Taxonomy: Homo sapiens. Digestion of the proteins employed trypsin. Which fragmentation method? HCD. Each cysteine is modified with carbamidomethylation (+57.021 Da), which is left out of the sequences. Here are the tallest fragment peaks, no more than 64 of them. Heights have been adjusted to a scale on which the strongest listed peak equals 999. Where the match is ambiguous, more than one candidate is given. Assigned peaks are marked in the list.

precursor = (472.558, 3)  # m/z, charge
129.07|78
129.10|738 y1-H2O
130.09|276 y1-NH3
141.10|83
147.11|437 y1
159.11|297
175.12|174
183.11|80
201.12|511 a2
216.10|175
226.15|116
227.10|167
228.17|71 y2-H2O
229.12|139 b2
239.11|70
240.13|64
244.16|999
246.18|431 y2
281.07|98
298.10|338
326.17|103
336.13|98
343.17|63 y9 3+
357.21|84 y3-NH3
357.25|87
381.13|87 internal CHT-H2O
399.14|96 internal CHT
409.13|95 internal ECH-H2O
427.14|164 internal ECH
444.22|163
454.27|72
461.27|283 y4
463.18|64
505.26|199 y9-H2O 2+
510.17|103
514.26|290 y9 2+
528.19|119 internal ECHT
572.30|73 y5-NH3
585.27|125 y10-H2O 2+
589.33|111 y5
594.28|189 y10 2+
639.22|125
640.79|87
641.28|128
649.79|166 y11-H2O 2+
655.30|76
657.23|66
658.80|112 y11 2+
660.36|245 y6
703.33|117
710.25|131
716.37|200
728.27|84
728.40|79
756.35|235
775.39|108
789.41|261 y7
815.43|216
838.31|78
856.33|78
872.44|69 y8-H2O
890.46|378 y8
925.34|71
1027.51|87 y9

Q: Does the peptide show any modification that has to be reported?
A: No modifications to list.

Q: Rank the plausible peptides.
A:
  VECHTEAQSQVK (prob. 0.99)